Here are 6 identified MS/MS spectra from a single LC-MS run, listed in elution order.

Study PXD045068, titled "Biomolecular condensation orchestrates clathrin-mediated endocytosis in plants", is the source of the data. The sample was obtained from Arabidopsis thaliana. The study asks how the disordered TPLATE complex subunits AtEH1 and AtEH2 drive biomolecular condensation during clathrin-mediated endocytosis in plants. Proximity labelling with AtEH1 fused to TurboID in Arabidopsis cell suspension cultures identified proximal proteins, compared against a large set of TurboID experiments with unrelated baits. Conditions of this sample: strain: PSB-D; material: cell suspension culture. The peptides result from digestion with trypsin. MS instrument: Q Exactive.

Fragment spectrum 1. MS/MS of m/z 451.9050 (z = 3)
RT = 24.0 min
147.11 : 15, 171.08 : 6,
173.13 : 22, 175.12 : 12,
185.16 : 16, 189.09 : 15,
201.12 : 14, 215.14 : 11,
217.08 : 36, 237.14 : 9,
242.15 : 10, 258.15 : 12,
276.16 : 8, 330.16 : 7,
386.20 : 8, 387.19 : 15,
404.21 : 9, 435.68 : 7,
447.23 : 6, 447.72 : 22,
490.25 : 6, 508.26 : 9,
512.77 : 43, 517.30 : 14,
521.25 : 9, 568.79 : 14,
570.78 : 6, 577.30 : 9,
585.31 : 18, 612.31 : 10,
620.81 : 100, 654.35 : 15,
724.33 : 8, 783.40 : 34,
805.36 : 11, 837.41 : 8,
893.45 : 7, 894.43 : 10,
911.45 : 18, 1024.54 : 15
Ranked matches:
  ISELQEHIQEK (0.99)
Modified residues: none | Calculated mass: 1352.6936 Da | Measured neutral mass: 1352.693 Da | Order not fixed by the main ion series: none
Matched peaks: y1 at 147.11, a2 at 173.13, internal-SE-CO at 189.09, b2 at 201.12, internal-SE at 217.08, internal-LQ at 242.15, y2-H2O at 258.15, y2 at 276.16, b3 at 330.16, y3-H2O at 386.20, y3-NH3 at 387.19, y3 at 404.21, y7-H2O^2+ at 447.23, y7-NH3^2+ at 447.72, y8^2+ at 512.77, y4 at 517.30, y9^2+ at 577.30, y10-NH3^2+ at 612.31, y10^2+ at 620.81, y5 at 654.35, y6 at 783.40, b7 at 837.41, y7-H2O at 893.45, y7-NH3 at 894.43, y7 at 911.45, y8 at 1024.54

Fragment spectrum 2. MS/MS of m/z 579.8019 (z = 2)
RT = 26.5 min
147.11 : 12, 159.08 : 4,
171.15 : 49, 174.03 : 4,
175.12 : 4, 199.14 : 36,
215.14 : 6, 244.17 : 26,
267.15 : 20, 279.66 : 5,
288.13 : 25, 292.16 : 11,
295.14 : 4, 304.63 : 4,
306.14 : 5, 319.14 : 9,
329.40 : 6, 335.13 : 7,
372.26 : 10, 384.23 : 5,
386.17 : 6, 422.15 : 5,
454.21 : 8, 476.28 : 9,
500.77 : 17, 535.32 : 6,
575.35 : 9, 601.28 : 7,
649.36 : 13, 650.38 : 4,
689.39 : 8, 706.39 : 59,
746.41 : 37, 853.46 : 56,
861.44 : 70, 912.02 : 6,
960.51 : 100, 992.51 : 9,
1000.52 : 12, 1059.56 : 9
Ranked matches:
  GTFFGNYKPK (0.99)
Modified residues: none | Calculated mass: 1157.5869 Da | Measured neutral mass: 1157.589 Da | Order not fixed by the main ion series: G1-T2
Matched peaks: y1 at 147.11, b2 at 159.08, y2 at 244.17, b3-H2O at 288.13, b3 at 306.14, internal-FGN at 319.14, internal-GNY at 335.13, y3 at 372.26, y8^2+ at 500.77, y4 at 535.32, y5 at 649.36, y6 at 706.39, y7 at 853.46, y8 at 1000.52

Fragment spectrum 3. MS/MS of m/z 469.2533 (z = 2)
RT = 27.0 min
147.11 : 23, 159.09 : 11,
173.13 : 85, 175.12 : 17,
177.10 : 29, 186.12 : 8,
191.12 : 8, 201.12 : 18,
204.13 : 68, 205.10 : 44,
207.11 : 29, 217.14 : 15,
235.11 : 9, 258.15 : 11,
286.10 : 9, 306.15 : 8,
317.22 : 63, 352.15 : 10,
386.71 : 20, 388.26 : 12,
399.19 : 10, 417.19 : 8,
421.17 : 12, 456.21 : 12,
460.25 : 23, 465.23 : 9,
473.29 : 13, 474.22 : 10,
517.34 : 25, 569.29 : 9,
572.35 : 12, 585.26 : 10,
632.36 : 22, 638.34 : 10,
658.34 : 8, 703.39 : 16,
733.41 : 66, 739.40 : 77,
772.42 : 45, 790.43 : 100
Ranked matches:
  FGTDSIIGK (0.99)
Modified residues: none | Calculated mass: 936.4916 Da | Protein: (thale cress) hypothetical protein (AT9943_LOCUS12798, A0A7G2EVC9) | Measured neutral mass: 936.492 Da | Order not fixed by the main ion series: S5-I6
Matched peaks: y1 at 147.11, internal-SI-CO at 173.13, a2 at 177.10, y2-H2O at 186.12, internal-SI at 201.12, y2 at 204.13, b2 at 205.10, b3 at 306.15, y3 at 317.22, y8-H2O^2+ at 386.71, b4 at 421.17, p-H2O^2+ at 460.25, y5 at 517.34, y6 at 632.36, y7 at 733.41, y8-H2O at 772.42, y8 at 790.43

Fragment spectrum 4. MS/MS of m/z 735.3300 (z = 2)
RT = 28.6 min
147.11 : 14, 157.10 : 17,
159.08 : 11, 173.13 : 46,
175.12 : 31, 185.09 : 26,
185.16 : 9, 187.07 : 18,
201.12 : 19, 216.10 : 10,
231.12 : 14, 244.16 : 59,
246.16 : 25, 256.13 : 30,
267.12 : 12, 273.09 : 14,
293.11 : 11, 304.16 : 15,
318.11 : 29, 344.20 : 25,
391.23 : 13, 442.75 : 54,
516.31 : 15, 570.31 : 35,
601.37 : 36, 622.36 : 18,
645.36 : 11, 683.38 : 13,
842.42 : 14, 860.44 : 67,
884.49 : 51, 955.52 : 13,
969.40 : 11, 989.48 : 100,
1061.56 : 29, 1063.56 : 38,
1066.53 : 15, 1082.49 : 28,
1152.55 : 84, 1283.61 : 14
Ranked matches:
  DAMYEQSELVER (0.99)
Modified residues: none | Calculated mass: 1468.6504 Da | Measured neutral mass: 1468.645 Da | Order not fixed by the main ion series: D1-A2, Q6-S7, L9-V10
Matched peaks: a2 at 159.08, y1 at 175.12, b2 at 187.07, y2 at 304.16, b3 at 318.11, y4 at 516.31, y5 at 645.36, y7-H2O at 842.42, y7 at 860.44, y8 at 989.48, y9 at 1152.55, y10 at 1283.61

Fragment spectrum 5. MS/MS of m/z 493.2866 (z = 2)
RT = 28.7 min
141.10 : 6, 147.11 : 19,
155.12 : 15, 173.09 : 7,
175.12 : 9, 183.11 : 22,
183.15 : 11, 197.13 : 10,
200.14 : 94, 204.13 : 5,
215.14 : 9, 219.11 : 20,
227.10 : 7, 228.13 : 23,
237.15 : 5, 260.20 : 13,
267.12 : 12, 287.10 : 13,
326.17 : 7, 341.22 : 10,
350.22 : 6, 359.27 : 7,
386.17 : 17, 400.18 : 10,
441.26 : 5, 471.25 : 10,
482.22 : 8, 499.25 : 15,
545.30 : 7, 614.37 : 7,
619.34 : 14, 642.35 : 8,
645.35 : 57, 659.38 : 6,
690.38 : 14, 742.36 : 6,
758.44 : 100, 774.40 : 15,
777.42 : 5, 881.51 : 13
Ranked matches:
  NLLGNDVIK (0.99)
Modified residues: none | Calculated mass: 984.5604 Da | Measured neutral mass: 984.559 Da | Order not fixed by the main ion series: N1-L2, G4-D6
Matched peaks: y1 at 147.11, a2 at 200.14, b2 at 228.13, y2 at 260.20, internal-GND at 287.10, b3 at 341.22, y3 at 359.27, internal-GNDV at 386.17, internal-LGND at 400.18, y6 at 645.35, y7 at 758.44

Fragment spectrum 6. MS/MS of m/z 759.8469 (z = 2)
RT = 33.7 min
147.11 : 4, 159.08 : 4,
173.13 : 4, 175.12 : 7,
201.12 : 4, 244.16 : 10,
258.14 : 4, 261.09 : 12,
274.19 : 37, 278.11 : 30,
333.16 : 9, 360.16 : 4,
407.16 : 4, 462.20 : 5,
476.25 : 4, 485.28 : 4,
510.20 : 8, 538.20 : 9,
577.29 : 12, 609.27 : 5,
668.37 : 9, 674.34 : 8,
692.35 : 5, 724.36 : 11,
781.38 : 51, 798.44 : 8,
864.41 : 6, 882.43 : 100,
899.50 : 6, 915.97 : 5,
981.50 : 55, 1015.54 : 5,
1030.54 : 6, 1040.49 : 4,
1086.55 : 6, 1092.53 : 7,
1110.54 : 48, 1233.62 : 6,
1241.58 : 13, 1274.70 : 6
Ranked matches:
  GGYMEVTGFTSDVR (0.99)
Modified residues: none | Calculated mass: 1517.6820 Da | Measured neutral mass: 1517.679 Da | Order not fixed by the main ion series: G1-Y3, S11-D12
Matched peaks: internal-VT-CO at 173.13, y1 at 175.12, internal-VT at 201.12, internal-VTG at 258.14, internal-ME at 261.09, y2 at 274.19, b3 at 278.11, internal-MEV at 360.16, y4 at 476.25, a5 at 510.20, b5 at 538.20, y5 at 577.29, y6 at 724.36, y7 at 781.38, y8-H2O at 864.41, y8 at 882.43, y9 at 981.50, y10-H2O at 1092.53, y10 at 1110.54, y11 at 1241.58